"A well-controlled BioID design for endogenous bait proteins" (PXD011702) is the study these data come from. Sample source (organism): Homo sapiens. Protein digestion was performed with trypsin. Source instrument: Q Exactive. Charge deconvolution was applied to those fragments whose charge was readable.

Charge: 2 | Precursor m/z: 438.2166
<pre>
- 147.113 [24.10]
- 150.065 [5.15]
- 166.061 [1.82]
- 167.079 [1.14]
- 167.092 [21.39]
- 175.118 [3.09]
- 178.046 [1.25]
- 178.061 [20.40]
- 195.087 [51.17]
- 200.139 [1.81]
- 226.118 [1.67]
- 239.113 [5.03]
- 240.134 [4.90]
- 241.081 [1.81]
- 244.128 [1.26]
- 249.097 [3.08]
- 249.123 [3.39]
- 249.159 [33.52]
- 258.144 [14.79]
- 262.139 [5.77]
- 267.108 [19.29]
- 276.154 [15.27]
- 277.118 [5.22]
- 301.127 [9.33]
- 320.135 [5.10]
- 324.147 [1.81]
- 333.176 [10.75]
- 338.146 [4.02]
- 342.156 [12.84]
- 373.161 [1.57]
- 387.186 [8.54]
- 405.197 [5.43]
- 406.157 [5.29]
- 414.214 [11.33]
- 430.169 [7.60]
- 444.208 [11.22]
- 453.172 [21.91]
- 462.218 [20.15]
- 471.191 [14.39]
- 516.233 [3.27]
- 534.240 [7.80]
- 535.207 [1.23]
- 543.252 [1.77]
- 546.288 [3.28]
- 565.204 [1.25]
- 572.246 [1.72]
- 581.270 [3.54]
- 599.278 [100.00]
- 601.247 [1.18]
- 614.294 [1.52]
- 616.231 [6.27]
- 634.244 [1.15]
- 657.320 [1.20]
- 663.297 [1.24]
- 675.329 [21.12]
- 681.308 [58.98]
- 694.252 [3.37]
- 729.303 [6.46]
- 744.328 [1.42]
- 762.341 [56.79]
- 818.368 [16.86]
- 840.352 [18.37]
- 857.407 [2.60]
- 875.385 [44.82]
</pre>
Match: LYHEADK [0.99]
Molecular formula: C39H58N10O13
Calculated monoisotopic mass: 874.4185 Da
Intensity explained: 42%
Backbone bonds with an ion: 6 of 6
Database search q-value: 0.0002
Taxon: Homo sapiens
Order not fixed by the main ion series: none
Fragment ions:
<pre>
- 147.113 [24.10] "y1"
- 150.065 [5.15] "?"
- 166.061 [1.82] "?"
- 167.079 [1.14] "?"
- 167.092 [21.39] "?"
- 175.118 [3.09] "?"
- 178.046 [1.25] "?"
- 178.061 [20.40] "?"
- 195.087 [51.17] "?"
- 200.139 [1.81] "?"
- 226.118 [1.67] "?"
- 239.113 [5.03] "?"
- 240.134 [4.90] "?"
- 241.081 [1.81] "?"
- 244.128 [1.26] "y2-H2O"
- 249.097 [3.08] "?"
- 249.123 [3.39] "?"
- 249.159 [33.52] "a2"
- 258.144 [14.79] "?"
- 262.139 [5.77] "y2"
- 267.108 [19.29] "?"
- 276.154 [15.27] "?"
- 277.118 [5.22] "?"
- 301.127 [9.33] "?"
- 320.135 [5.10] "int(HEA-H2O)"
- 324.147 [1.81] "?"
- 333.176 [10.75] "y3"
- 338.146 [4.02] "int(HEA)"
- 342.156 [12.84] "?"
- 373.161 [1.57] "y6-NH3++"
- 387.186 [8.54] "?"
- 405.197 [5.43] "?"
- 406.157 [5.29] "?"
- 414.214 [11.33] "b3"
- 430.169 [7.60] "int(YHE)"
- 444.208 [11.22] "y4-H2O"
- 453.172 [21.91] "int(HEAD)"
- 462.218 [20.15] "y4"
- 471.191 [14.39] "?"
- 516.233 [3.27] "?"
- 534.240 [7.80] "?"
- 535.207 [1.23] "?"
- 543.252 [1.77] "b4"
- 546.288 [3.28] "?"
- 565.204 [1.25] "?"
- 572.246 [1.72] "?"
- 581.270 [3.54] "y5-H2O"
- 599.278 [100.00] "y5"
- 601.247 [1.18] "?"
- 614.294 [1.52] "b5"
- 616.231 [6.27] "?"
- 634.244 [1.15] "?"
- 657.320 [1.20] "?"
- 663.297 [1.24] "?"
- 675.329 [21.12] "?"
- 681.308 [58.98] "?"
- 694.252 [3.37] "?"
- 729.303 [6.46] "?"
- 744.328 [1.42] "y6-H2O"
- 762.341 [56.79] "y6"
- 818.368 [16.86] "?"
- 840.352 [18.37] "?"
- 857.407 [2.60] "?"
- 875.385 [44.82] "?"
</pre>